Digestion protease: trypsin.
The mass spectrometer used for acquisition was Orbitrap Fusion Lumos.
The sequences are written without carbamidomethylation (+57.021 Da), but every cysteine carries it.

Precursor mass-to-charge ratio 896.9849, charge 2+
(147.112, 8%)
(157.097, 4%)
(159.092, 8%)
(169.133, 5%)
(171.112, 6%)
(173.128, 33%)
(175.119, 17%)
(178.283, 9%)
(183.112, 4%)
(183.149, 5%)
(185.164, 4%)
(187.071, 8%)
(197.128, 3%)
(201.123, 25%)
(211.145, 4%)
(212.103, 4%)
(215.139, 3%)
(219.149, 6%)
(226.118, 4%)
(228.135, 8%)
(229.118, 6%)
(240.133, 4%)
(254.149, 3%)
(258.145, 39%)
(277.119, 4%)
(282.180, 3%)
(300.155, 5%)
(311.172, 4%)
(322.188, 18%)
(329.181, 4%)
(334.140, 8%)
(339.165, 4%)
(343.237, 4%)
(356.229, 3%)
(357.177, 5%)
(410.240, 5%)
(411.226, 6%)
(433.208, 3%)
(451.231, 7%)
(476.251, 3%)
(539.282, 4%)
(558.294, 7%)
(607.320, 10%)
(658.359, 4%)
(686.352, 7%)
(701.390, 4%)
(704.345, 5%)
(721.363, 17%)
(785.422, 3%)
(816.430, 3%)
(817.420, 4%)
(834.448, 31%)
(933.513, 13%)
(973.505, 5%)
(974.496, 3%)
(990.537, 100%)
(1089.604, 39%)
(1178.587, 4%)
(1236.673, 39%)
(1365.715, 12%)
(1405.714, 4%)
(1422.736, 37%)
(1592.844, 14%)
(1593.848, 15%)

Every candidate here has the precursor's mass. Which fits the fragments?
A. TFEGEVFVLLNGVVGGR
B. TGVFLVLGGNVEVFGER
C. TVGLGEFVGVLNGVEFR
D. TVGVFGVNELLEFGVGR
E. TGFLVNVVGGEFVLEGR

C, which is TVGLGEFVGVLNGVEFR.

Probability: 99%
Assignments: 175.119 y1, 322.188 y2, 451.231 y3, 607.320 y5, 721.363 y6, 834.448 y7, 933.513 y8, 990.537 y9, 1089.604 y10, 1236.673 y11, 1365.715 y12, 1422.736 y13, 1592.844 y15, 201.123 b2, 258.145 b3, 816.430 y7-18, 817.420 y7-17, 973.505 y9-17, 1405.714 y13-17, 183.112 b2-18, 240.133 b3-18, 410.240 b5-18, 539.282 b6-18, 686.352 b7-18, 785.422 b8-18, 173.128 a2, 157.097 VG internal, 171.112 GL internal, 187.071 GE internal, 228.135 LN internal, 229.118 VE internal, 277.119 EF internal, 300.155 LGE internal, 334.140 GEF internal, 357.177 GLGE internal, 433.208 GEFV internal, 1593.848 y15+i